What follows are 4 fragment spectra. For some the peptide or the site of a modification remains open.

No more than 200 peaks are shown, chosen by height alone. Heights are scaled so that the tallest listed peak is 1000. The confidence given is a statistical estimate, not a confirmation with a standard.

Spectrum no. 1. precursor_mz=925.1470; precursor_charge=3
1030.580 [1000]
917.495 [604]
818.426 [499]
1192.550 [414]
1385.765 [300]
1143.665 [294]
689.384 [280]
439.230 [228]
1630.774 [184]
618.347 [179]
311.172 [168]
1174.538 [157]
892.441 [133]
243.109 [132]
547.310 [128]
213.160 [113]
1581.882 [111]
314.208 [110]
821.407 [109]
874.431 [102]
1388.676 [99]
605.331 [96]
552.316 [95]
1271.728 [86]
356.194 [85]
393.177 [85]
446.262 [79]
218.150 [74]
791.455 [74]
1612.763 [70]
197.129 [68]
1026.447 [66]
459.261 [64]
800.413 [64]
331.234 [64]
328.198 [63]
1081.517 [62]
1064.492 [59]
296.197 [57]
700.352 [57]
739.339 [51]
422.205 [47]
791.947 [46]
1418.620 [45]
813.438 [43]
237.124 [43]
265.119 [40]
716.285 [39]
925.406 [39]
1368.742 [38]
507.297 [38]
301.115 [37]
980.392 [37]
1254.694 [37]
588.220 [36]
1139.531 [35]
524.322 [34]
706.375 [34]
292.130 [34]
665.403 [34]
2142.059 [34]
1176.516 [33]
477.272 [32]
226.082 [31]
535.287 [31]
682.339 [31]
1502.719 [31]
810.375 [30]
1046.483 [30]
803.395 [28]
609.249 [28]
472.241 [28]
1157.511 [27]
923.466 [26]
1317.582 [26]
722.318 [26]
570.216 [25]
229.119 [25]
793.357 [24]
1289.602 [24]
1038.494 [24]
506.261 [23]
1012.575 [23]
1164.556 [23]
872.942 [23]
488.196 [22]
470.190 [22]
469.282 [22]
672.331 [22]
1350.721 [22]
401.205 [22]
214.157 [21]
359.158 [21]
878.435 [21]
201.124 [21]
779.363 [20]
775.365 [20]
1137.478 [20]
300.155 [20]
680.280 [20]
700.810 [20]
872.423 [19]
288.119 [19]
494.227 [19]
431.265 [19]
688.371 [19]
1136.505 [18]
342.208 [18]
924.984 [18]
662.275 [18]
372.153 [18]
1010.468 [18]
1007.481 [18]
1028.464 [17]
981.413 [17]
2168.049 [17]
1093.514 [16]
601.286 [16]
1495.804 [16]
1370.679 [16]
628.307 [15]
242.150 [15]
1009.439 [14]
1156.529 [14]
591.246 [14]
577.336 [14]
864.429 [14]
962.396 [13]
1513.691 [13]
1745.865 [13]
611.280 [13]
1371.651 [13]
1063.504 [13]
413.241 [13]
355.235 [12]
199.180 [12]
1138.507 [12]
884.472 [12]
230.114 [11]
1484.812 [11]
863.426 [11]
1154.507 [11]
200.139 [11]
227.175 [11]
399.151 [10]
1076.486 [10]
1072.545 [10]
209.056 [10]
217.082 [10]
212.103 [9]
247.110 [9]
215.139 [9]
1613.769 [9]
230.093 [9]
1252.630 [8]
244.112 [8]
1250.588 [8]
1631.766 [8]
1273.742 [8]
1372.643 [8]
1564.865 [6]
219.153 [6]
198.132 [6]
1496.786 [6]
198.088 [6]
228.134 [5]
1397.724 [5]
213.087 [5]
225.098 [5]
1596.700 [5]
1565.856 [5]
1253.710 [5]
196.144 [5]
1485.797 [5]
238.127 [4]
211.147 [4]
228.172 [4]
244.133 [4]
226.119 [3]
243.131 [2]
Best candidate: LVTYQTDAN[Deamidated]GQPVNQILVEAATDIAK (prob. 99%)
Molecular formula: C121H197N31O43
Organism: Enterobacter cloacae
Residues the ladder does not order: L1-V2, N9-G10, A25-K26
Peak annotations: 197.129 (internal PV) | 198.132 (internal PV iso1) | 199.180 (internal IL-28) | 200.139 (y2-18) | 201.124 (y2-17) | 212.103 (internal QT-18) | 213.160 (b2) | 214.157 (internal QI-28) | 217.082 (internal TD) | 218.150 (y2) | 219.153 (y2 iso1) | 226.119 (internal QP) | 227.175 (internal IL) | 229.119 (internal VE) | 230.114 (internal QT) | 237.124 (internal TY-28) | 238.127 (internal TY-28 iso1) | 242.150 (internal QI) | 243.109 (internal NQ) | 244.112 (internal NQ iso1) | 247.110 (internal TY-18) | 265.119 (internal TY) | 288.119 (internal TDA) | 292.130 (internal YQ) | 296.197 (b3-18) | 300.155 (internal VEA) | 301.115 (internal N[Deamidated]GQ) | 311.172 (internal PVN) | 314.208 (b3) | 331.234 (y3) | 355.235 (internal QIL) | 356.194 (internal NQI) | 359.158 (internal AATD) | 372.153 (internal AN[Deamidated]GQ) | 393.177 (internal TYQ) | 401.205 (y8-17^2+) | 413.241 (internal LVEA) | 439.230 (internal QPVN) | 446.262 (y4) | 459.261 (b4-18) | 477.272 (b4) | 494.227 (internal TYQT) | 547.310 (y5) | 552.316 (internal PVNQI) | 577.336 (a5) | 605.331 (b5) | 618.347 (y6) | 665.403 (internal PVNQIL) | 688.371 (b6-18) | 689.384 (y7) | 706.375 (b6) | 791.455 (y15^2+) | 800.413 (y8-18) | 803.395 (b7-18) | 818.426 (y8) | 821.407 (b7) | 874.431 (b8-18) | 892.441 (b8) | 917.495 (y9) | 1012.575 (y10-18) | 1030.580 (y10) | 1046.483 (b10-18) | 1064.492 (b10) | 1143.665 (y11) | 1164.556 (a11) | 1174.538 (b11-18) | 1192.550 (b11) | 1253.710 (y12-18) | 1254.694 (y12-17) | 1271.728 (y12) | 1289.602 (b12) | 1368.742 (y13-17) | 1371.651 (b13-17) | 1372.643 (b13-17 iso1) | 1385.765 (y13) | 1388.676 (b13) | 1502.719 (b14) | 1564.865 (y15-17) | 1565.856 (y15-17 iso1) | 1581.882 (y15) | 1612.763 (b15-18) | 1613.769 (b15-18 iso1) | 1630.774 (b15) | 1631.766 (b15 iso1)

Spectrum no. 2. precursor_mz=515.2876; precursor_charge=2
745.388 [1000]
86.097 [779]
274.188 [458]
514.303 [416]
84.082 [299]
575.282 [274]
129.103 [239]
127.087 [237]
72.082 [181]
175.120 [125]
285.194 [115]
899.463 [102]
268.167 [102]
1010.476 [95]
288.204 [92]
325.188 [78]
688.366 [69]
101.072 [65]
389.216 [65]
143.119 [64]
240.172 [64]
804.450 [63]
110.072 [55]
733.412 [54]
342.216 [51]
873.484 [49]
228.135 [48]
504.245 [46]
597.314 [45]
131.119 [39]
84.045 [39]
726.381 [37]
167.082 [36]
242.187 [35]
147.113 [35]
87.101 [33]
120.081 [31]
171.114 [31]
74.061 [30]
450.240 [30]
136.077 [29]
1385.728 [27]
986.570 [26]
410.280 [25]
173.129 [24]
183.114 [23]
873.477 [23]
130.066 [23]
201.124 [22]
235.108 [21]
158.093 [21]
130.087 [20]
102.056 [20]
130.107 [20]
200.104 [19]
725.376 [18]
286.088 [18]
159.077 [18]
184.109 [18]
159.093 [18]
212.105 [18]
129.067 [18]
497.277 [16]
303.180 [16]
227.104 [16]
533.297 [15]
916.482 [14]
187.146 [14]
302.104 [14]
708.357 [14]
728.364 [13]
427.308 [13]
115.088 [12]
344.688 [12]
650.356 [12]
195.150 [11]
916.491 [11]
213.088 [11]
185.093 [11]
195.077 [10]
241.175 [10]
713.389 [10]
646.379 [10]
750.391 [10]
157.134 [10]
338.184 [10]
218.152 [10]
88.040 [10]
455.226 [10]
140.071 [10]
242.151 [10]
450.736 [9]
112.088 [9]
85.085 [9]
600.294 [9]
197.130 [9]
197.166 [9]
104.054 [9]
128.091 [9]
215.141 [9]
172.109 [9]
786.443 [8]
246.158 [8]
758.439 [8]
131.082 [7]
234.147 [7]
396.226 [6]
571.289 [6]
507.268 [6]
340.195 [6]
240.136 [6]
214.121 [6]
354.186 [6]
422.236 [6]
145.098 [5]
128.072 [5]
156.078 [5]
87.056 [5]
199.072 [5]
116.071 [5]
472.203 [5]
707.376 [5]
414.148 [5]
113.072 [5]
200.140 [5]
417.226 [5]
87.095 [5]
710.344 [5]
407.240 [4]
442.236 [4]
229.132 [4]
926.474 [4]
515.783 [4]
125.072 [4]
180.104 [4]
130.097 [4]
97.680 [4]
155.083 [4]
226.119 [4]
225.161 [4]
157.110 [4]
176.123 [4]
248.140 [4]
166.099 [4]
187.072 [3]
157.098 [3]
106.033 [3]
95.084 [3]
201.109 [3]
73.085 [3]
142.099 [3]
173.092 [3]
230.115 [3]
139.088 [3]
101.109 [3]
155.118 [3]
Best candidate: LK[Carbamyl]GIADDVR (prob. 85%)
Molecular formula: C43H76N14O15
Residues the ladder does not order: none
Peak annotations: 72.082 (immonium V) | 73.085 (immonium V iso1) | 86.097 (immonium L/I) | 87.101 (immonium L/I iso1) | 88.040 (immonium D) | 112.088 (immonium R-17) | 143.119 (internal GI-28) | 157.110 (y1-18) | 158.093 (y1-17) | 159.077 (internal AD-28) | 171.114 (internal GI) | 175.120 (y1) | 176.123 (y1 iso1) | 187.072 (internal AD) | 229.132 (internal K[Carbamyl]G) | 242.151 (internal GIA) | 268.167 (b2-17) | 274.188 (y2) | 285.194 (b2) | 325.188 (b3-17) | 342.216 (b3) | 344.688 (y6^2+) | 389.216 (y3) | 504.245 (y4) | 575.282 (y5) | 688.366 (y6) | 728.364 (y7-17) | 745.388 (y7) | 899.463 (y8-17) | 916.482 (y8)

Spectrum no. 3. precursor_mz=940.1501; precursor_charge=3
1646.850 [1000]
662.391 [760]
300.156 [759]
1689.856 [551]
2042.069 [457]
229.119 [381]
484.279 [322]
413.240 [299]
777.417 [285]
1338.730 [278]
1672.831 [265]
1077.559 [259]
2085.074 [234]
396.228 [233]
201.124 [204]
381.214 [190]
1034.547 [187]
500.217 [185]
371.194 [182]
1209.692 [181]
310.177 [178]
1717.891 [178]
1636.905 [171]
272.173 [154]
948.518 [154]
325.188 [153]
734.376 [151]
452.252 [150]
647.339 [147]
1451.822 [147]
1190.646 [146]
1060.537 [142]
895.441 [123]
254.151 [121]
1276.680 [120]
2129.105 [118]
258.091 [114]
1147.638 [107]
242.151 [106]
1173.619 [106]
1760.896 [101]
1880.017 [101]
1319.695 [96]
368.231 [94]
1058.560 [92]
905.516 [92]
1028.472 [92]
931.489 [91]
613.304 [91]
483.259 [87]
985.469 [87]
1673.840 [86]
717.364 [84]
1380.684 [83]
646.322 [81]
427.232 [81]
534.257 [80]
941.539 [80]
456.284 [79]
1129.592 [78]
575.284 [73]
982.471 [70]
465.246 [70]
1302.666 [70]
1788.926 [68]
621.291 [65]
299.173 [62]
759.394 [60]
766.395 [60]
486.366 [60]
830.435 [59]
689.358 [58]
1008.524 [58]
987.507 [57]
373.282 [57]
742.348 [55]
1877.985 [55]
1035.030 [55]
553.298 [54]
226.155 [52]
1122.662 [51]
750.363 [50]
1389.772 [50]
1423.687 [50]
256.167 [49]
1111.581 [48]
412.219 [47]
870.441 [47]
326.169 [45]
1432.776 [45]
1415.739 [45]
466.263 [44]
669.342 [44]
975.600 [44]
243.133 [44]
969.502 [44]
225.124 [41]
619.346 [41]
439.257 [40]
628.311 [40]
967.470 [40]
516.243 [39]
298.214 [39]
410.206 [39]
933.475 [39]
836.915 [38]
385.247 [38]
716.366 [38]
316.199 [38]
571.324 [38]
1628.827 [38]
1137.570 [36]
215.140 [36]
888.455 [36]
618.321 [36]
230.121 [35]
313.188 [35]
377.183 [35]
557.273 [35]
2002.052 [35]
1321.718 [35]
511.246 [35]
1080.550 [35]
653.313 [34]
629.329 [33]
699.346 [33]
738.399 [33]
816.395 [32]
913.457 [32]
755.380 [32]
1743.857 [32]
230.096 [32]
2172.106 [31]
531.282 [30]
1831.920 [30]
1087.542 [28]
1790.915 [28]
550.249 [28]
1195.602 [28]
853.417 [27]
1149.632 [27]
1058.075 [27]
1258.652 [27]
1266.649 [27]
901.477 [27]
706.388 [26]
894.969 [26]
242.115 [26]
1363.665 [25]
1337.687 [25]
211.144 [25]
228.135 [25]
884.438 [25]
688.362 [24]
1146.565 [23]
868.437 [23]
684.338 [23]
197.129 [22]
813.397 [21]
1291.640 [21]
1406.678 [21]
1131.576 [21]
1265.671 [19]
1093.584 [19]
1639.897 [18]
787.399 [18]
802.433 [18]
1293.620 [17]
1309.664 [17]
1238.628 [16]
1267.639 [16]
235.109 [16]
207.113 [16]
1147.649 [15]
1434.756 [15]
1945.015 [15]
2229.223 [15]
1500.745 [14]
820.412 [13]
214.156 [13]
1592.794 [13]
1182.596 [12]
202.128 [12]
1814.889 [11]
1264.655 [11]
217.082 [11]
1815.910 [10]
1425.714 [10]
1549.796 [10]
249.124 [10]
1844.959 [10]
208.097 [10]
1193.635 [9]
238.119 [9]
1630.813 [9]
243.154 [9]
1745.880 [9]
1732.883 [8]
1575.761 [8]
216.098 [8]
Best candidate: DLALAYSPGVAAPC[Carbamidomethyl]LEIEK[Carbamyl]DPLAAYK (prob. 90%)
Molecular formula: C127H200N30O40S
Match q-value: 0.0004
Residues the ladder does not order: D1-L2, P8-G9, P21-L22, Y25-K26
Peak annotations: 201.124 (a2) | 202.128 (a2 iso1) | 207.113 (internal AY-28) | 211.144 (internal PL) | 215.140 (internal LE-28) | 225.124 (internal LE-18) | 228.135 (internal GVA) | 229.119 (b2) | 230.096 (internal PC[Carbamidomethyl]-28) | 230.121 (b2 iso1) | 235.109 (internal AY) | 242.115 (internal SPG) | 242.151 (internal VAA) | 243.133 (internal LE) | 243.154 (internal VAA iso1) | 254.151 (internal PGV) | 256.167 (internal ALA) | 258.091 (internal PC[Carbamidomethyl]) | 298.214 (internal LAL) | 299.173 (internal GVAA) | 300.156 (b3) | 310.177 (y2) | 325.188 (internal PGVA) | 381.214 (y3) | 385.247 (a4) | 396.228 (internal PGVAA) | 413.240 (b4) | 452.252 (y4) | 456.284 (a5) | 466.263 (b5-18) | 484.279 (b5) | 500.217 (internal PC[Carbamidomethyl]LE) | 613.304 (internal PC[Carbamidomethyl]LEI) | 619.346 (a6) | 629.329 (b6-18) | 647.339 (b6) | 662.391 (y6) | 716.366 (b7-18) | 734.376 (b7) | 742.348 (internal PC[Carbamidomethyl]LEIE) | 777.417 (y7) | 836.915 (y14-17^2+) | 870.441 (b9-18) | 888.455 (b9) | 931.489 (y8-17) | 948.518 (y8) | 969.502 (b10-18) | 1058.560 (b11) | 1060.537 (y9-17) | 1077.559 (y9) | 1111.581 (b12-18) | 1129.592 (b12) | 1173.619 (y10-17) | 1190.646 (y10) | 1302.666 (y11-17) | 1319.695 (y11) | 1415.739 (y12-17) | 1432.776 (y12) | 1592.794 (y13) | 1672.831 (y14-17) | 1673.840 (y14-17 iso1) | 1689.856 (y14) | 1743.857 (y15-17) | 1760.896 (y15) | 1831.920 (y16) | 2085.074 (y19) | 2172.106 (y20)

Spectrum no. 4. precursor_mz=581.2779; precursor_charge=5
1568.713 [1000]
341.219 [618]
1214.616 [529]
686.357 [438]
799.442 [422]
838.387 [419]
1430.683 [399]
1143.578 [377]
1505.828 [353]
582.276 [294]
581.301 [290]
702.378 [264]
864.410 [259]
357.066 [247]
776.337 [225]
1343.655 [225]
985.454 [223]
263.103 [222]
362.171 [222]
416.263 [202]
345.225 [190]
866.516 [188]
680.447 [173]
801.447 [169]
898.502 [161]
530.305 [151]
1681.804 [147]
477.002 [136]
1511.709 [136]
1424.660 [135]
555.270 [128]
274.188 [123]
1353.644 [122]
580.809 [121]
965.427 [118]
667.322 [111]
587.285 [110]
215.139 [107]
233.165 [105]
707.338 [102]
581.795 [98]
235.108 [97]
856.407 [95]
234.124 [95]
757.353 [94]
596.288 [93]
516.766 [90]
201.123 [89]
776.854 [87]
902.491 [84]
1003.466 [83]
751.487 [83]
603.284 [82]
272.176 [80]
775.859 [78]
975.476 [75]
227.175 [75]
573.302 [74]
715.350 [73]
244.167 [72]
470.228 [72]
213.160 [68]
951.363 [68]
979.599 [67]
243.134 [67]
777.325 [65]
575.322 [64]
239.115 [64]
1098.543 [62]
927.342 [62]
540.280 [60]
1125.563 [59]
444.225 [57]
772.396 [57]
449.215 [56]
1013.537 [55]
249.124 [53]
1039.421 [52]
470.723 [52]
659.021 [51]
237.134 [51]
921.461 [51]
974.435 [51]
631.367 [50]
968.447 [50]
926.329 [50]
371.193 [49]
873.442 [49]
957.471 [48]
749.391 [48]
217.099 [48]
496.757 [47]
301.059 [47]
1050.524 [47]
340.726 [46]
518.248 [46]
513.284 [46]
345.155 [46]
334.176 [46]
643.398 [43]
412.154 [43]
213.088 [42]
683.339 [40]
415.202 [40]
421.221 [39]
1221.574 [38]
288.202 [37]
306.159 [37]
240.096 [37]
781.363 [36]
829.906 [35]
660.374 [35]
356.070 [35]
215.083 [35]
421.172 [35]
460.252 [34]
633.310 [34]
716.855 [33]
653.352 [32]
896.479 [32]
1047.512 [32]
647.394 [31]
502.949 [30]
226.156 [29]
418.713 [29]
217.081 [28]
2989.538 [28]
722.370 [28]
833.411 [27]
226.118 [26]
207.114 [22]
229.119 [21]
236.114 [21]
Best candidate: ELSHFANGFLIGSAMM[Carbamidomethyl]EHDDLNAAVR (prob. 20%); else ELSHFANGFLIGSAM[Carbamidomethyl]MEHDDLNAAVR (prob. 10%)
Too few site-determining ions to place the modification firmly.
Peak annotations (best match): 215.139 (a2) | 243.134 (b2) | 274.188 (y2) | 345.225 (y3) | 371.193 (y7-17^2+) | 416.263 (y4) | 449.215 (b4-18) | 496.757 (y9-18^2+) | 513.284 (y5-17) | 530.305 (y5) | 596.288 (y16^3+) | 643.398 (y6) | 667.322 (b6-18) | 781.363 (b7-18) | 838.387 (b8-18) | 856.407 (b8) | 873.442 (y8) | 975.476 (a9) | 985.454 (b9-18) | 1003.466 (b9) | 1098.543 (b10-18)

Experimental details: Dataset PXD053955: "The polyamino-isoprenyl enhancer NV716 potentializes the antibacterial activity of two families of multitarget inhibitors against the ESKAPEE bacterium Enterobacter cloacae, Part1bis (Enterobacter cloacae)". Species sampled: Enterobacter cloacae. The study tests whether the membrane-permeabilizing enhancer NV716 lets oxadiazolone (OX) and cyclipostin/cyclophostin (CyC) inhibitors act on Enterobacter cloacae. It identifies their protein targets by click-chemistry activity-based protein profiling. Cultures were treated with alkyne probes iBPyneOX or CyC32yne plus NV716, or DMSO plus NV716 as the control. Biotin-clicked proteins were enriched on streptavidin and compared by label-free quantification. The digest was prepared with trypsin. The experiment used Q Exactive Plus as its mass spectrometer. Fragment m/z values are singly charged equivalents where a charge could be assigned, and as recorded otherwise.